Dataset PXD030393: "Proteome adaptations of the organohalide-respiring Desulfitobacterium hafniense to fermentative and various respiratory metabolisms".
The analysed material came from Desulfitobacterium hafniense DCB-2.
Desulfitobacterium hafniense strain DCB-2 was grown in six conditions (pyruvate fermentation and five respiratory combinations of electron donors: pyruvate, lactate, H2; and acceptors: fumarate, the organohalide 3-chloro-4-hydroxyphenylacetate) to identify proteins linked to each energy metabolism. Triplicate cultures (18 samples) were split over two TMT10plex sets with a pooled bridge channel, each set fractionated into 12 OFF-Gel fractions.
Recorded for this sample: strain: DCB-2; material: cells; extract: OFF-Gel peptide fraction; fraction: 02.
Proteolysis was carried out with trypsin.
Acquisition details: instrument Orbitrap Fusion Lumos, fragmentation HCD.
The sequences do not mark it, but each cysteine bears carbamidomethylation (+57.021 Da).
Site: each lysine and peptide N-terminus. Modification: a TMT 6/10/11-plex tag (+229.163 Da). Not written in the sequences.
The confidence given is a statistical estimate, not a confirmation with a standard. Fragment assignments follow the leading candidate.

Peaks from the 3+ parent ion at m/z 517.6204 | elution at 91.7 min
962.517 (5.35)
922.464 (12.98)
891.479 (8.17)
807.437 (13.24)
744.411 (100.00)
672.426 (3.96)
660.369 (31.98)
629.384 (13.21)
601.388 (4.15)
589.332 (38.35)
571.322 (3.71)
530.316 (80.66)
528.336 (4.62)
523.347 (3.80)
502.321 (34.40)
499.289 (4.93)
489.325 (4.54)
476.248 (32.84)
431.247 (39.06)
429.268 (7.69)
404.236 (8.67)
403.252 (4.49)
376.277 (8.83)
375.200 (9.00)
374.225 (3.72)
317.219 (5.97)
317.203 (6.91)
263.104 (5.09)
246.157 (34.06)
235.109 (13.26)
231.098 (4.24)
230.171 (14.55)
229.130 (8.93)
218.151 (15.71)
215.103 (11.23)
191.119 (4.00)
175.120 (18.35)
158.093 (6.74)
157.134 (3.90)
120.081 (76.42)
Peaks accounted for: imm F (120.081), y1-17 (158.093), y1 (175.120), VD internal (215.103), y2-17 (229.130), tag ion (230.171), TE internal (231.098), DF-28 internal (235.109), y2 (246.157), DF internal (263.104), b1 (317.203), b2 (374.225), y3 (375.200), a3 (403.252), b3 (431.247), y4 (476.248), a4 (502.321), b4 (530.316), y5-18 (571.322), y5 (589.332), a5 (601.388), b5 (629.384), y6 (660.369), b6 (744.411), y7 (807.437), b7 (891.479), y8 (922.464), b8 (962.517)
ID: SGGVVDFALTEAR, 0.99
PTMs: only the fixed ones | Calculated mass: 1549.8303 Da | Error: +5.8 ppm | Cleavages seen: 12 of 12 | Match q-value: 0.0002 | Protein match: Polyprenyl synthetase (Dhaf_3364, B8G2N2) | Location: 204-216 | Species: Desulfitobacterium hafniense | Observed mass: 1549.839 Da